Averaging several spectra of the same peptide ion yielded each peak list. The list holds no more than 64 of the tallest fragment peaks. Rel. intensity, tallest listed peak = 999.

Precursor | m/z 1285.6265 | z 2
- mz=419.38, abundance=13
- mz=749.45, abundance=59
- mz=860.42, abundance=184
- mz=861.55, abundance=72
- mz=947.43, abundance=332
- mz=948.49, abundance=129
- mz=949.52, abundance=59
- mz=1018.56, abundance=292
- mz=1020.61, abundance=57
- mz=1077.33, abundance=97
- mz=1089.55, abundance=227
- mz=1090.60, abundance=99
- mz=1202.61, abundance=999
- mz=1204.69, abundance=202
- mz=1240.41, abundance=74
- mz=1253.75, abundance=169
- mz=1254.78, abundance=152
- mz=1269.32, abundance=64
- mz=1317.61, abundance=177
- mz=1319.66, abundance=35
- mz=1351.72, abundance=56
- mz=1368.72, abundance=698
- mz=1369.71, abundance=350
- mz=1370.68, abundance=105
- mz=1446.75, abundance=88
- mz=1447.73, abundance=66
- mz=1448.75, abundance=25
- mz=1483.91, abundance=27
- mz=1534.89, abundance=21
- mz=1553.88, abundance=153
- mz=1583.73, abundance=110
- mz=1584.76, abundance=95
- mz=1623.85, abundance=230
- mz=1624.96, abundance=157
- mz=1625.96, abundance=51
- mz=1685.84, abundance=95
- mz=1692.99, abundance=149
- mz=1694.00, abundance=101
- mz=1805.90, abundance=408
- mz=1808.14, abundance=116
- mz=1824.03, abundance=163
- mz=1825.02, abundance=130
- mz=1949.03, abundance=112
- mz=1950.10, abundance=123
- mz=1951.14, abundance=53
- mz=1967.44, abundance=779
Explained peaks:
ion	m/z
y7+	860.42
y8+	947.43
y9+	1018.56
y10+	1089.55
y11+	1202.61
y12+	1317.61
y13+	1446.75
y14+	1583.73
y20++	1077.33
b9+	1253.75
b10+	1368.72
b13+	1623.85
b15+	1824.03
b10-NH3+	1351.72
b12-H2O+	1534.89
b14-H2O+	1692.99
b15-H2O+	1805.90
y7+ isotope	861.55
y8+ isotope	948.49
y10+ isotope	1090.60
b9+ isotope	1254.78
b10+ isotope	1369.71
y13+ isotope	1447.73
y14+ isotope	1584.76
b13+ isotope	1624.96
b14-H2O+ isotope	1694.00
b15+ isotope	1825.02
Assignment: (+304.21)-IGEPGQTHEDLAASLPADEC(+57.02)R [99%]
PTMs: an iTRAQ 8-plex tag on the N-terminus and carbamidomethylation on C20
Calculated monoisotopic mass: 2569.2385 Da
Intensity explained: 72%
Cleavages seen: 10 of 20
Species: Arabidopsis thaliana
Order not fixed by the main ion series: G2-T7, P16-R21

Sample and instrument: Derived from Arabidopsis thaliana. Fragmented by CID. The fragment scans are low resolution (about ±0.5 m/z).